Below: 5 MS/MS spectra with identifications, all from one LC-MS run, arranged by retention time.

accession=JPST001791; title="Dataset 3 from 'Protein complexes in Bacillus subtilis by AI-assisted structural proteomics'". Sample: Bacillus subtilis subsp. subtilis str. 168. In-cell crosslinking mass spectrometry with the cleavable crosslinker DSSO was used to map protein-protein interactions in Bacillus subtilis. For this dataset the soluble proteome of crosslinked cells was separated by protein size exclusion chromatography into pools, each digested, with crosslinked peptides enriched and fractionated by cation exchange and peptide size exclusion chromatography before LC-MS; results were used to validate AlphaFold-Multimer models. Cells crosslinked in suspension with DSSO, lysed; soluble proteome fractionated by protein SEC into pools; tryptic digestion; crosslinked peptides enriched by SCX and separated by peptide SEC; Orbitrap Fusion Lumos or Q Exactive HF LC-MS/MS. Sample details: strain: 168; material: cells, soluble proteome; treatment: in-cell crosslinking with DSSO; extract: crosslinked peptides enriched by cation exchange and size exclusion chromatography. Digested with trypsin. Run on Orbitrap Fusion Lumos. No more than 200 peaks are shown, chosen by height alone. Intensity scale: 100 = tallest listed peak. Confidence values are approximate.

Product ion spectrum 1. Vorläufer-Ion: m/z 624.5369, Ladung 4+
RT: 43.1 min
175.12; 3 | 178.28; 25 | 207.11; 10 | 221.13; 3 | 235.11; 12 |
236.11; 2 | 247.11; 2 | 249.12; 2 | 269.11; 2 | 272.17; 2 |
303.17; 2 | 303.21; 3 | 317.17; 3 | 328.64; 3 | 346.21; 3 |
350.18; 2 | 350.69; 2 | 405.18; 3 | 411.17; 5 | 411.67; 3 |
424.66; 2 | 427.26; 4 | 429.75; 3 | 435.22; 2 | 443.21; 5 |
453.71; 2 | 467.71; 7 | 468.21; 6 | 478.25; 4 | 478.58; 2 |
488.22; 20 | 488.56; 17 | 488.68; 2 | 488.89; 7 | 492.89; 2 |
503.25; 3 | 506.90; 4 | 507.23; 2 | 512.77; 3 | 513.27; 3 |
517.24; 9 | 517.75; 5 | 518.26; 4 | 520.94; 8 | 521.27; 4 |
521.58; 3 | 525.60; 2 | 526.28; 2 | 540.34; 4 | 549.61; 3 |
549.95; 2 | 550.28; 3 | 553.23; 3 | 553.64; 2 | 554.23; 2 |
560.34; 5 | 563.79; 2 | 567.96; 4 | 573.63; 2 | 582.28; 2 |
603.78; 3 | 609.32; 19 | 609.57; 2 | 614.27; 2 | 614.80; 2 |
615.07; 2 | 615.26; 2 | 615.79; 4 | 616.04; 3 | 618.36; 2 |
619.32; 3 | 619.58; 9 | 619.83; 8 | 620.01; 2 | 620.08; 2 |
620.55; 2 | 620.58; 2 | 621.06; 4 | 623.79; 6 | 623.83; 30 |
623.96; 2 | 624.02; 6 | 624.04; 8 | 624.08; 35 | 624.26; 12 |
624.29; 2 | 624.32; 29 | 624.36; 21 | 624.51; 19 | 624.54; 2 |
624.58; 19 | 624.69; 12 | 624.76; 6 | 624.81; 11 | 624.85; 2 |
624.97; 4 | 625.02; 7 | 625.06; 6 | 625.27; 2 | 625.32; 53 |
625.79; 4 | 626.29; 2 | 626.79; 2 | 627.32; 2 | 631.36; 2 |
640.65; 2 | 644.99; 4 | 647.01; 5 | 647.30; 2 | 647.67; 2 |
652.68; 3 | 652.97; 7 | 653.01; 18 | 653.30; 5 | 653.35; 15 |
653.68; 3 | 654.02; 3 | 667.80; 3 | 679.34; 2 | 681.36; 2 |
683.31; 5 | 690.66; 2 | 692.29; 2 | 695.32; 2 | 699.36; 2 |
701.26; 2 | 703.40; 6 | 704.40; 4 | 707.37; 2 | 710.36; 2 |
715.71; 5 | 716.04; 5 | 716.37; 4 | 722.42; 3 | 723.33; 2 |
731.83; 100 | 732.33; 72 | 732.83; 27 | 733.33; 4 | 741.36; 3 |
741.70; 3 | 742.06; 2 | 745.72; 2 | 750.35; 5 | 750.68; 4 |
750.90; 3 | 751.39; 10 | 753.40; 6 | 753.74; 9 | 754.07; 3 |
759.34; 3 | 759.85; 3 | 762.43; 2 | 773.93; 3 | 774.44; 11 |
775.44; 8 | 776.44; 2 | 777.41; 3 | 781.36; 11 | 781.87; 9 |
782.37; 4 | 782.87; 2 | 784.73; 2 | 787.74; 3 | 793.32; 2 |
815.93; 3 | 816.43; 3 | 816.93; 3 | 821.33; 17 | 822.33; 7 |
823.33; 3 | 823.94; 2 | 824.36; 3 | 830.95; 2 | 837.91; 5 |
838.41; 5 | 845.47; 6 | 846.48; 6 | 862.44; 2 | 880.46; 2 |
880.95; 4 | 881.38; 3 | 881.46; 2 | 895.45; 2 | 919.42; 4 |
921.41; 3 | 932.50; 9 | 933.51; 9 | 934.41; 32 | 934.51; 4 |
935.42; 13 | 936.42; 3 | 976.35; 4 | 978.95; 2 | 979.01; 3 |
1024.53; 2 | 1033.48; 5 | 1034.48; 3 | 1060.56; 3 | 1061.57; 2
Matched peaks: y7 793.32; y8 921.41; y12++ 683.31; y13++ 731.83; y13+++ 488.22; y14++ 781.36; y15++ 837.91; b2 269.11; b5 692.29; b6 821.33; b6++ 411.17; b7 934.41; b7++ 467.71; b8 1033.48; b8++ 517.24; prec++++ 624.54; PYYE internal 553.23; b6++ 13C 411.67; b7++ 13C 468.21; y13+++ 13C 488.56; y13+++ 13C2 488.89; b8++ 13C 517.75; PYYE internal 13C 554.23; y13++ 13C 732.33; y13++ 13C2 732.83; y13++ 13C3 733.33; y14++ 13C 781.87; y14++ 13C2 782.37; y14++ 13C3 782.87; b6 13C 822.33; b6 13C2 823.33; y15++ 13C 838.41; b7 13C 935.42; b7 13C2 936.42; b8 13C 1034.48
Best hit: MHPYYEIVPDESIKEEGESDK - 0.90
Monoisotopic mass: 2494.1210 Da | Bond coverage: 8 of 20

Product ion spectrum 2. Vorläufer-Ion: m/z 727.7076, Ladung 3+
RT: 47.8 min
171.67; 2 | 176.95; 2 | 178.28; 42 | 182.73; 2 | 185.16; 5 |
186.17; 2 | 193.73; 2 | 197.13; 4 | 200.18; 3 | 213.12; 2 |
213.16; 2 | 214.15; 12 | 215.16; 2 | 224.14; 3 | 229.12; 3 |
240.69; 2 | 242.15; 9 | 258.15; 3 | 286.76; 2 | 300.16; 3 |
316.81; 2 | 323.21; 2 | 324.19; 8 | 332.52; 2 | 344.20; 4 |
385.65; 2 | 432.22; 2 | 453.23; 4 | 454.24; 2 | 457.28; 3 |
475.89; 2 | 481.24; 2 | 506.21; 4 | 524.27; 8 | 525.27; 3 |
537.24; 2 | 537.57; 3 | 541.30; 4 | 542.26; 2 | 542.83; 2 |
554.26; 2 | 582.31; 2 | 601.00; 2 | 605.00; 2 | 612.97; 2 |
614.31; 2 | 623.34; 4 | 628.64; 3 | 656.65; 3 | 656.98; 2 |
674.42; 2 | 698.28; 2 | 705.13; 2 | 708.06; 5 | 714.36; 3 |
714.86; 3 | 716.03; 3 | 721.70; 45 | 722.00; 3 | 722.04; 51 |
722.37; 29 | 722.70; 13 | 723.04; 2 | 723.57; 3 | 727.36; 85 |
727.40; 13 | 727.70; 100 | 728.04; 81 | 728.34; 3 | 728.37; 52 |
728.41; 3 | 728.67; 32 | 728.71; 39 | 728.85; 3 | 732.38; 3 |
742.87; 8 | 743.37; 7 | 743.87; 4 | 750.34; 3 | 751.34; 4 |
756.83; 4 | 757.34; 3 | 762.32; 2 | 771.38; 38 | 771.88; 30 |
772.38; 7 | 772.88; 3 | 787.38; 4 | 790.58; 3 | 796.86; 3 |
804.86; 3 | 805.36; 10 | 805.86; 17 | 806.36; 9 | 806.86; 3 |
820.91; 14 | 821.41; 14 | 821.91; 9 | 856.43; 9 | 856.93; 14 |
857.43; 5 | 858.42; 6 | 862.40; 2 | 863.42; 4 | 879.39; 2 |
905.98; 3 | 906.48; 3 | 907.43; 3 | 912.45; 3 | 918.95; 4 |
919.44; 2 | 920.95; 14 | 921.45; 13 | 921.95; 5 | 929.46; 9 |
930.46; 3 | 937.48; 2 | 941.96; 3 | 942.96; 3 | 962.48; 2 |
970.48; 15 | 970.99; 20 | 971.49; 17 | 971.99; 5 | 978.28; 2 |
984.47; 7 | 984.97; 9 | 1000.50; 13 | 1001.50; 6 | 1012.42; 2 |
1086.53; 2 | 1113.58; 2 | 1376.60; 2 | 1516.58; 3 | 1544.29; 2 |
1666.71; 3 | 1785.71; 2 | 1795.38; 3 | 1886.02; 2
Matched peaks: y6 787.38; y7 858.42; y8 929.46; y9 1000.50; y10 1113.58; y13++ 714.36; y14++ 742.87; y15++ 771.38; y16++ 820.91; y17++ 856.43; y18++ 920.95; y18+++ 614.31; y19++ 970.48; b2 242.15; b5 541.30; b2-H2O 224.14; b3-H2O 323.21; b3-NH3 324.19; b4-NH3 453.23; b5-NH3 524.27; b6-NH3 623.34; a2 214.15; prec-H2O+++ 721.70; prec+++ 727.70; IV-CO internal 185.16; IV internal 213.16; VE internal 229.12; VEA internal 300.16; a2 13C 215.16; b4-NH3 13C 454.24; b5-NH3 13C 525.27; y13++ 13C 714.86; prec-H2O+++ 13C 722.04; prec-H2O+++ 13C2 722.37; prec-H2O+++ 13C3 722.70; prec+++ 13C 728.04; prec+++ 13C2 728.37; prec+++ 13C3 728.71; y14++ 13C 743.37; y14++ 13C2 743.87; y15++ 13C 771.88; y15++ 13C2 772.38; y15++ 13C3 772.88; y16++ 13C 821.41; y16++ 13C2 821.91; y17++ 13C 856.93; y17++ 13C2 857.43; y18++ 13C 921.45; y18++ 13C2 921.95; y8 13C 930.46; y19++ 13C 970.99; y19++ 13C2 971.49; y19++ 13C3 971.99; y9 13C 1001.50
Best hit: QIVEAVGGAENIAAATHC[+71.0371]VTR - 0.90

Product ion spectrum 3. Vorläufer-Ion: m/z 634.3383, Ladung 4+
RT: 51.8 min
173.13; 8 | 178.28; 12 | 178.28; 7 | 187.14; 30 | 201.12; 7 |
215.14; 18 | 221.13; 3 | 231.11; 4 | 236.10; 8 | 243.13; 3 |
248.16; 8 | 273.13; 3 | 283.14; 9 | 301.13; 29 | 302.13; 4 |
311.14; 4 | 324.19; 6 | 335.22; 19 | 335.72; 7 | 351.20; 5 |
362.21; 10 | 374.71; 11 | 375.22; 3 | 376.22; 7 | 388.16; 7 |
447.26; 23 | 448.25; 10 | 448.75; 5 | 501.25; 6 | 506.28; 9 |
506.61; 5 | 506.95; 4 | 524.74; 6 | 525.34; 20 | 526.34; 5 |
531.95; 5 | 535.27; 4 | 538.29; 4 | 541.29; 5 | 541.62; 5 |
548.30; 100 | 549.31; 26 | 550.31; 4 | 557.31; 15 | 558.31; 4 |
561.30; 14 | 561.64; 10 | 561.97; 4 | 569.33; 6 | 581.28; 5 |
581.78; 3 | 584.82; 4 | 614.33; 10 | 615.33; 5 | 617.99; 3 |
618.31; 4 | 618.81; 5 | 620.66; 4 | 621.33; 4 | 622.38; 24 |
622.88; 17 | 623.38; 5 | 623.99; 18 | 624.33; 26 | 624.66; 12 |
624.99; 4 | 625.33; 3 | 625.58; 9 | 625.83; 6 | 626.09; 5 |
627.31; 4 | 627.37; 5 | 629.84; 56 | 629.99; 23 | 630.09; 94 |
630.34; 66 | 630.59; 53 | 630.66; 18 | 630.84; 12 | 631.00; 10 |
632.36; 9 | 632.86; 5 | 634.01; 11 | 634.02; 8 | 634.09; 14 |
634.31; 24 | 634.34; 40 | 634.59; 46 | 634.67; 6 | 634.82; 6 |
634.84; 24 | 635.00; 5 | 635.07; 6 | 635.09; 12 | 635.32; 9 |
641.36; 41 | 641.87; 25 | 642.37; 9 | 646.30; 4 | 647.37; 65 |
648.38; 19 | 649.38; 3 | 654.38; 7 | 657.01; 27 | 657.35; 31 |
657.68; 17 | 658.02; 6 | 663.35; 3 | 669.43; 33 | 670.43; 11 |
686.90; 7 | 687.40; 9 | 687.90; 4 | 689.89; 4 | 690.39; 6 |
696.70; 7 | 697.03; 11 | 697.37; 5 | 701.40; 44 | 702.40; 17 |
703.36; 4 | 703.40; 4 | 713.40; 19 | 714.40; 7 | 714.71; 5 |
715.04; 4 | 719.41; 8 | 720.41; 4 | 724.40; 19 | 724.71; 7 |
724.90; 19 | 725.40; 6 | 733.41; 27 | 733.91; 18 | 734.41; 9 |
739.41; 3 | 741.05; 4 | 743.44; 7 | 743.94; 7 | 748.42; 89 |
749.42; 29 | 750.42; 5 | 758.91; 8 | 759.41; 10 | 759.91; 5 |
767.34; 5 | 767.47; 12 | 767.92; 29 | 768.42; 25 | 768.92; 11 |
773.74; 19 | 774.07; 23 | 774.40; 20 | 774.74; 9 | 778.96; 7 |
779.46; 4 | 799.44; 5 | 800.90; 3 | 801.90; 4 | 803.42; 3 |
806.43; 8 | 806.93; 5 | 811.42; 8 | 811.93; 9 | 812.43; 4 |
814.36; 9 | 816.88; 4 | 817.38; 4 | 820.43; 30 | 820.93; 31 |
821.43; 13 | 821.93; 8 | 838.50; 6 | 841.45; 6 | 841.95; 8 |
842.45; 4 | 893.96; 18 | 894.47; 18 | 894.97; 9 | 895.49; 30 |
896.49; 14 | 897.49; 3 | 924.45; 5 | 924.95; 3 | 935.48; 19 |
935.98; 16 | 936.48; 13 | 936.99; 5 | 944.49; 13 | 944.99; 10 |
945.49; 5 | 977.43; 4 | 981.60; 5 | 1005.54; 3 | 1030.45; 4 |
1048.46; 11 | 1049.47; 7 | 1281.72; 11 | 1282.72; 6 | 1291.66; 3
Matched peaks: y2 248.16; y3 376.22; y4 447.26; y5 548.30; y6 647.37; y6++ 324.19; y7 748.42; y7++ 374.71; y8 895.49; y8++ 448.25; y9++ 535.27; y11++ 627.31; b2 301.13; b3 388.16; b4 501.25; b5 614.33; b6 713.40; b10++ 584.82; b11 1281.72; b11++ 641.36; b12++ 689.89; b13++ 733.41; b14++ 820.43; b15++ 893.96; b16++ 944.49; b16+++ 629.99; b18+++ 696.70; y11-H2O++ 618.31; b11-H2O++ 632.36; b13-H2O++ 724.40; b14-H2O++ 811.42; b16-H2O++ 935.48; a2 273.13; prec-H2O++++ 629.84; prec-NH3++++ 630.09; prec++++ 634.34; SL-CO internal 173.13; TL-CO internal 187.14; SL internal 201.12; TL internal 215.14; b2 13C 302.13; y7++ 13C 375.22; y8++ 13C 448.75; y5 13C 549.31; y5 13C2 550.31; b5 13C 615.33; y11-H2O++ 13C 618.81; prec-NH3++++ 13C 630.34; prec-NH3++++ 13C2 630.59; prec-NH3++++ 13C3 630.84; b11-H2O++ 13C 632.86; prec++++ 13C 634.59; prec++++ 13C2 634.84; prec++++ 13C3 635.09; b11++ 13C 641.87; b11++ 13C2 642.37; y6 13C 648.38; y6 13C2 649.38; b12++ 13C 690.39; b18+++ 13C 697.03; b18+++ 13C2 697.37; b6 13C 714.40; b13-H2O++ 13C 724.90; b13-H2O++ 13C2 725.40; b13++ 13C 733.91; b13++ 13C2 734.41; y7 13C 749.42; y7 13C2 750.42; b14-H2O++ 13C 811.93; b14-H2O++ 13C2 812.43; b14++ 13C 820.93; b14++ 13C2 821.43; b14++ 13C3 821.93; b15++ 13C 894.47; b15++ 13C2 894.97; y8 13C 896.49; y8 13C2 897.49; b16-H2O++ 13C 935.98; b16-H2O++ 13C2 936.48; b16-H2O++ 13C3 936.99; b16++ 13C 944.99; b16++ 13C2 945.49; b11 13C 1282.72
Best hit: YHSLIVKPETLPSC[+71.0371]FTVTAQTK - 0.90

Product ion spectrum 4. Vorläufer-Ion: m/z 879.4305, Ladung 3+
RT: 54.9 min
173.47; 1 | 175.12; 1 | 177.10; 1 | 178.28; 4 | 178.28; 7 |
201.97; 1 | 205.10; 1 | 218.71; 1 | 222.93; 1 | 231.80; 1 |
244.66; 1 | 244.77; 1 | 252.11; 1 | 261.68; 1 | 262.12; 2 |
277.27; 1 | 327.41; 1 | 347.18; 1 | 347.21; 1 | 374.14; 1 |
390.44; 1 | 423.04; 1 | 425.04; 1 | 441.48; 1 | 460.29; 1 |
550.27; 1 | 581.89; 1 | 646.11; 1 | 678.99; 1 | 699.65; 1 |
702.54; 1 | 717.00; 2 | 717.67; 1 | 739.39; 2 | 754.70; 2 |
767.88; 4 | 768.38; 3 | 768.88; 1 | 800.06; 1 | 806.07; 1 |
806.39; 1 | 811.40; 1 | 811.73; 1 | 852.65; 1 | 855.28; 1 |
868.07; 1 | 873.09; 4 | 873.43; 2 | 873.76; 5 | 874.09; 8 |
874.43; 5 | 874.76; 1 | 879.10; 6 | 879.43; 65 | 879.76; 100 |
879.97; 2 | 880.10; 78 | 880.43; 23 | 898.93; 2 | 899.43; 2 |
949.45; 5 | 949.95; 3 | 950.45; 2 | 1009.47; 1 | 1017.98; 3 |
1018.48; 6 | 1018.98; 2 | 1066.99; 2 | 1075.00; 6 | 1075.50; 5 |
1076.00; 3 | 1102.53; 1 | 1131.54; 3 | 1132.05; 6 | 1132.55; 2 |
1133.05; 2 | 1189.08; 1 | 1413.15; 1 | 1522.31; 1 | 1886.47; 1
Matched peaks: y1 175.12; y14++ 767.88; y16++ 898.93; y17++ 949.45; y18++ 1017.98; y19++ 1075.00; y20++ 1131.54; y22+++ 811.40; b2 205.10; b3 262.12; b7 739.39; b10 1102.53; y18-NH3++ 1009.47; a2 177.10; prec-NH3+++ 873.76; prec+++ 879.43; y14++ 13C 768.38; y14++ 13C2 768.88; y22+++ 13C 811.73; prec-NH3+++ 13C 874.09; prec-NH3+++ 13C2 874.43; prec-NH3+++ 13C3 874.76; prec+++ 13C 879.76; prec+++ 13C2 880.10; prec+++ 13C3 880.43; y16++ 13C 899.43; y17++ 13C 949.95; y17++ 13C2 950.45; y18++ 13C 1018.48; y18++ 13C2 1018.98; y19++ 13C 1075.50; y19++ 13C2 1076.00; y20++ 13C 1132.05; y20++ 13C2 1132.55; y20++ 13C3 1133.05
Best hit: GFGILNHTFDSYQPMQAGQVGGRR - 0.90
Monoisotopic mass: 2635.2714 Da | Bond coverage: 9 of 23

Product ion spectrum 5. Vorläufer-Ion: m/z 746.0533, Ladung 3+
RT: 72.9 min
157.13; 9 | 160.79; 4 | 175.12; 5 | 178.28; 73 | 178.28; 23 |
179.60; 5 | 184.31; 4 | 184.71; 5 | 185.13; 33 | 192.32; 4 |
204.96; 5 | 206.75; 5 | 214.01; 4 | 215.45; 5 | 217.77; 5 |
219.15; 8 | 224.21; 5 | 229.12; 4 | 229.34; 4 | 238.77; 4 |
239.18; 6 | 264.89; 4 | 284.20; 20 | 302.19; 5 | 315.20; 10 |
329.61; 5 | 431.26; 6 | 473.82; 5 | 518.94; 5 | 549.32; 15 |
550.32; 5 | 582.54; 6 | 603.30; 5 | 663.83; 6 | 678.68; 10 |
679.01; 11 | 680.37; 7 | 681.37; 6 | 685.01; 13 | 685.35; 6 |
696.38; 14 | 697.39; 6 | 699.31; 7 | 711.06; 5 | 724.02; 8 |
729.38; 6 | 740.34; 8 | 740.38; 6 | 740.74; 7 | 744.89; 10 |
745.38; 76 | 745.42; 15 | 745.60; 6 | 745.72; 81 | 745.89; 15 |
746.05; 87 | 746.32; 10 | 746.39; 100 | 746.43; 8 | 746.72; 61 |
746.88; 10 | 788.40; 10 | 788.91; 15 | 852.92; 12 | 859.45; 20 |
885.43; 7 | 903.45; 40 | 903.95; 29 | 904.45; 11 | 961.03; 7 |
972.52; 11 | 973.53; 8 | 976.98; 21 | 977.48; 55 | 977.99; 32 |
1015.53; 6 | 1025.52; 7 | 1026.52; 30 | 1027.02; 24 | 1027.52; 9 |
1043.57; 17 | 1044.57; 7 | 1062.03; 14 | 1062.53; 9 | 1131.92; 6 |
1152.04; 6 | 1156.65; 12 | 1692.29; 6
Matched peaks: y3 315.20; y5 549.32; y6 696.38; y7 859.45; y8 972.52; y9 1043.57; y10 1156.65; y14++ 788.40; y15++ 852.92; y16++ 903.45; y17++ 976.98; y18++ 1026.52; y19++ 1062.03; b2 185.13; b3 284.20; b4 431.26; a2 157.13; prec-NH3+++ 740.38; prec+++ 746.05; y5 13C 550.32; y6 13C 697.39; prec+++ 13C 746.39; prec+++ 13C2 746.72; y14++ 13C 788.91; y16++ 13C 903.95; y16++ 13C2 904.45; y8 13C 973.53; y18++ 13C 1027.02; y18++ 13C2 1027.52; y9 13C 1044.57; y19++ 13C 1062.53
Best hit: IAVFTESGTC[+71.0371]LAIYFPHPAK - 0.90